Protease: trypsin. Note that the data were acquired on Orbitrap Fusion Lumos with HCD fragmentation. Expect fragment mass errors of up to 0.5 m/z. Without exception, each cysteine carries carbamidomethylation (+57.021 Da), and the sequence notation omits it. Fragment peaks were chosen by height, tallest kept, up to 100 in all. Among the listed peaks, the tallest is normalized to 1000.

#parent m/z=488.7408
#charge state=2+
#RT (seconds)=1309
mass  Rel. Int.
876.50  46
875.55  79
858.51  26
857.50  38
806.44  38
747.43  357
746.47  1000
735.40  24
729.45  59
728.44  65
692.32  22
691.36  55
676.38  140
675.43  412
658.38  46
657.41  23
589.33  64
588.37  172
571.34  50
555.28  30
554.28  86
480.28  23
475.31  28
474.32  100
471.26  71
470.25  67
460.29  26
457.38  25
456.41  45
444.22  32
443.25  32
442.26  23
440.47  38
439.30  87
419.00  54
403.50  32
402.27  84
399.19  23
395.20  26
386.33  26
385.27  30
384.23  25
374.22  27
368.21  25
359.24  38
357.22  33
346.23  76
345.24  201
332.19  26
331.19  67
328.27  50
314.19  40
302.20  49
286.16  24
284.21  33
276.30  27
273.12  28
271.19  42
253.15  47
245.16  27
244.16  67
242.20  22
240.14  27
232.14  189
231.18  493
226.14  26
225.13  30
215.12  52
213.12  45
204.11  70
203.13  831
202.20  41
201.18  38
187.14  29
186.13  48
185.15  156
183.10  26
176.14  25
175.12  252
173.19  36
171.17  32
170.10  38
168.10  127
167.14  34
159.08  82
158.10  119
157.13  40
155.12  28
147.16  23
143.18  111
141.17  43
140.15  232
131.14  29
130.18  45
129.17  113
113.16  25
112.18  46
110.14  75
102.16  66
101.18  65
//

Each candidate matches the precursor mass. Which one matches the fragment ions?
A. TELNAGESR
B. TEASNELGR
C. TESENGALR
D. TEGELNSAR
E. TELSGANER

It's B: TEASNELGR. Per candidate, the matched b and y ions number 4 for A, 10 for B, 5 for C, 5 for D and 5 for E.

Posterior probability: 99%
Annotated peaks:
* 175.12 = y1+
* 345.24 = y3+
* 474.32 = y4+
* 588.37 = y5+
* 675.43 = y6+
* 746.47 = y7+
* 875.55 = y8+
* 231.18 = b2+
* 302.20 = b3+
* 157.13 = y1-H2O+
* 158.10 = y1-NH3+
* 328.27 = y3-NH3+
* 571.34 = y5-NH3+
* 657.41 = y6-H2O+
* 658.38 = y6-NH3+
* 857.50 = y8-H2O+
* 213.12 = b2-H2O+
* 284.21 = b3-H2O+
* 203.13 = a2+
* 589.33 = y5+ iso1
* 676.38 = y6+ iso1
* 747.43 = y7+ iso1
* 876.50 = y8+ iso1